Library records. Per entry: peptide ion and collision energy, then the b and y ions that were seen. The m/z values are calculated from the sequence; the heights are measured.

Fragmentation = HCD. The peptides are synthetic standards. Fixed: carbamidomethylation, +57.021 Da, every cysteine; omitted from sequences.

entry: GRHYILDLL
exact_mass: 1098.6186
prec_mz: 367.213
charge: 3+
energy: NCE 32
x: [132.1019, 214.1299, 257.6297, 314.1717, 351.1888, 370.7137, 428.2272, 514.2521, 627.3362, 740.4202, 855.4471]
ab: [62, 13, 32, 29, 53, 7, 40, 100, 59, 8, 93]
ann: ["y1", "b2", "b4++", "b5++", "b3", "b6++", "b7++", "b4", "b5", "b6", "b7"]

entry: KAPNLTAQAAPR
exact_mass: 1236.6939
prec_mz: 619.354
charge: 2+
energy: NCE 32
x: [175.1190, 200.1394, 272.1717, 297.1921, 307.1745, 343.2088, 414.2459, 519.7881, 524.3191, 542.3045, 555.3067, 613.3416, 714.3893, 827.4734, 941.5163, 1038.5691, 1109.6062]
ab: [2, 11, 11, 2, 1, 8, 12, 100, 1, 15, 11, 32, 53, 29, 24, 56, 18]
ann: ["y1", "b2", "y2", "b3", "y6++", "y3", "y4", "y10++", "b5", "y5", "y11++", "y6", "y7", "y8", "y9", "y10", "y11"]

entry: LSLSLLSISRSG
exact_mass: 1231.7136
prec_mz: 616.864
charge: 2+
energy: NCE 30
x: [163.0713, 201.1234, 314.2074, 319.1725, 401.2395, 406.2045, 514.3235, 519.2885, 606.3206, 627.4076, 719.4046, 832.4887, 919.5208, 1032.6047, 1070.6569, 1119.6368]
ab: [1, 31, 12, 8, 17, 26, 12, 23, 100, 2, 91, 33, 59, 16, 2, 13]
ann: ["y2", "b2", "b3", "y3", "b4", "y4", "b5", "y5", "y6", "b6", "y7", "y8", "y9", "y10", "b10", "y11"]

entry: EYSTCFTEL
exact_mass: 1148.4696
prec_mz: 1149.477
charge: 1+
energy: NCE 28
x: [261.1445, 293.1132, 362.1922, 380.1452, 481.1929, 509.2606, 641.2236, 669.2913, 788.2920, 889.3397, 1018.3823]
ab: [24, 60, 58, 44, 60, 36, 100, 98, 64, 64, 71]
ann: ["y2", "b2", "y3", "b3", "b4", "y4", "b5", "y5", "b6", "b7", "b8"]

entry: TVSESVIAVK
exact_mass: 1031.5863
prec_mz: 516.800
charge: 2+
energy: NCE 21
x: [147.1128, 201.1234, 246.1812, 288.1554, 317.2183, 416.7424, 430.3024, 466.2766, 529.3708, 616.4028, 745.4454, 832.4775]
ab: [2, 58, 1, 3, 3, 4, 2, 2, 2, 6, 5, 100]
ann: ["y1", "b2", "y2", "b3", "y3", "y8++", "y4", "y9++", "y5", "y6", "y7", "y8"]

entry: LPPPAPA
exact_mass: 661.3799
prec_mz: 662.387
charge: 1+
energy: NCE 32
x: [187.1077, 211.1441, 258.1448, 308.1969, 355.1976, 405.2496, 452.2504, 476.2867, 549.3031]
ab: [13, 19, 3, 8, 7, 2, 100, 15, 53]
ann: ["y2", "b2", "y3", "b3", "y4", "b4", "y5", "b5", "y6"]

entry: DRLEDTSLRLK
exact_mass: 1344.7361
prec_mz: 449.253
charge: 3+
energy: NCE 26
x: [147.1128, 257.6346, 260.1969, 265.1947, 272.1353, 308.7107, 315.1481, 359.2345, 365.6719, 385.2194, 416.2980, 416.7480, 481.2693, 514.2620, 529.3820, 537.8113, 543.7805, 600.3226, 616.4141, 629.2889, 717.4617, 730.3366, 817.3687, 832.4887]
ab: [15, 2, 3, 6, 6, 17, 5, 100, 7, 9, 15, 9, 2, 25, 36, 4, 23, 21, 48, 84, 7, 11, 6, 2]
ann: ["y1", "b4++", "y2", "y4++", "b2", "y5++", "b5++", "y6++", "b6++", "b3", "y3", "y7++", "y8++", "b4", "y4", "y9++", "b9++", "b10++", "y5", "b5", "y6", "b6", "b7", "y7"]